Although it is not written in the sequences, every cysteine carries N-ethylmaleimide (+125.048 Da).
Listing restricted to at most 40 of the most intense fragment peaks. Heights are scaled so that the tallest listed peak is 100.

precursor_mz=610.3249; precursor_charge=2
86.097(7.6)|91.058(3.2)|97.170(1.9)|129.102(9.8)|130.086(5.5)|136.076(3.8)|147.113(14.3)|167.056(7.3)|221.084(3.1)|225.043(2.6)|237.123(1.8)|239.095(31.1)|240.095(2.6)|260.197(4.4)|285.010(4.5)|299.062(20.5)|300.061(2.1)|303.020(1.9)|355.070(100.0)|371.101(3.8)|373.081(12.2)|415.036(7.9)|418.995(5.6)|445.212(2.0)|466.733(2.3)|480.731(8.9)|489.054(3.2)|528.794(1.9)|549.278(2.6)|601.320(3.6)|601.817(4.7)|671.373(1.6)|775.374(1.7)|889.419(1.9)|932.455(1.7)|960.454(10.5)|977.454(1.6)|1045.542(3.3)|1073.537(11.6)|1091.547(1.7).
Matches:
1) YTQRPENALK (99%)
Modified residues: none; Formula: C53H86N16O17; Precursor mass error: -0.4 ppm; Share of listed intensity explained: 32%; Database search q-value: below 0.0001; Species: Drosophila melanogaster; Residues the ladder does not order: T2-R4, P5-E6
Fragment assignments:
147.113 → y1
260.197 → y2
671.373 → y6
528.794 → y9²⁺
549.278 → b4
775.374 → b6
889.419 → b7
445.212 → b7²⁺
960.454 → b8
480.731 → b8²⁺
1073.537 → b9
129.102 → y1-H2O
130.086 → y1-NH3
237.123 → a2
932.455 → a8
1045.542 → a9
601.320 → p-H2O²⁺
601.817 → p-NH3²⁺
86.097 → L/I immonium
136.076 → Y immonium

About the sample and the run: Taxon: Drosophila melanogaster. The study asks how the E3 ubiquitin ligase Hakai contributes to the m6A mRNA methyltransferase complex in Drosophila S2R+ cells. Proteome analyses compared Hakai-depleted cells with lacZ dsRNA control cells using SILAC forward and reverse label swaps, and label-free proteomes were acquired for control knockdowns. The protease here was trypsin. Fragmentation: HCD; instrument: Q Exactive Plus.